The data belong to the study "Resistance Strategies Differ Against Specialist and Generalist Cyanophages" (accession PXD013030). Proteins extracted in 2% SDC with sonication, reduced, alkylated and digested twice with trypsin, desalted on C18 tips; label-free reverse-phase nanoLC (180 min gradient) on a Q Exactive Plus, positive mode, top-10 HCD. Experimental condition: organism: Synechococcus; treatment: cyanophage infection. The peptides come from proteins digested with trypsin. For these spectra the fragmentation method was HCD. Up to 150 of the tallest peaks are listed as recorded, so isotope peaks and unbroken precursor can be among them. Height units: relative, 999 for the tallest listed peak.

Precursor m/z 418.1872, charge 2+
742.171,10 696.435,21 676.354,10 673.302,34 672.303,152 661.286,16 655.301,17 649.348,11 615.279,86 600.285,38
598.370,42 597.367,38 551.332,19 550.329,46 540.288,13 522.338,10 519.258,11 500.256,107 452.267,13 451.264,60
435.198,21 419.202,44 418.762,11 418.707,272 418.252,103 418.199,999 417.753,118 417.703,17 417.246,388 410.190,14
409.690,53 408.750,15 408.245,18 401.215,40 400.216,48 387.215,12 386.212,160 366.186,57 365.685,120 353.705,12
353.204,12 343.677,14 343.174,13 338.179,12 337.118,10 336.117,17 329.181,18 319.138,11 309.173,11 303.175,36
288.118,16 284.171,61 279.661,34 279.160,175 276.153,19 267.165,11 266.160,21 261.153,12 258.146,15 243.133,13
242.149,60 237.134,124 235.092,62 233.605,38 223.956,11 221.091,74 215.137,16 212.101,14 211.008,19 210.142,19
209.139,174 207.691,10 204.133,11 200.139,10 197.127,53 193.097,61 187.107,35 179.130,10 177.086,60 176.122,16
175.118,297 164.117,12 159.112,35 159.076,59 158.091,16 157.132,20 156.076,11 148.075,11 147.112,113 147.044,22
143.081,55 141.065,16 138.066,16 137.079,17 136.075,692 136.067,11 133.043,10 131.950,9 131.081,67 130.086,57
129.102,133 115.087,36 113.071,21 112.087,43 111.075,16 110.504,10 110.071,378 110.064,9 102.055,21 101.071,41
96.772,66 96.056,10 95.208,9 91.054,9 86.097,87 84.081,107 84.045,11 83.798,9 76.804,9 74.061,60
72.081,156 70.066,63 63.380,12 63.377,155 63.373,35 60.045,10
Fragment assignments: y1 at 175.118 | y3 at 386.212 | y4 at 500.256 | y5 at 615.279 | y6 at 672.303 | b2 at 221.091 | b3 at 336.117 | y1-NH3 at 158.091 | a2 at 193.097 | imm P at 70.066 | imm R-NH3 at 112.087 | imm Y at 136.075 | imm Y M+1 at 137.079 | y1 M+1 at 176.122 | y3 M+1 at 387.215 | y6 M+1 at 673.302
Match: YGDNPNR
Match confidence: 98%
Not ruled out: none in contention
Molecular formula: C34H50N12O13
Mass error: -2.6 ppm
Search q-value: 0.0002
Precursor neutral mass: 834.360 Da
Order not shown by the fragments: P5-N6
Probable second peptide in the scan: HVTLVHK (2+), giving y1 at 147.112 | b2 at 237.134 | y2 at 284.171 | b3 at 338.179 | b4 at 451.264 | b5 at 550.329 | y5 at 597.367 | y6 at 696.435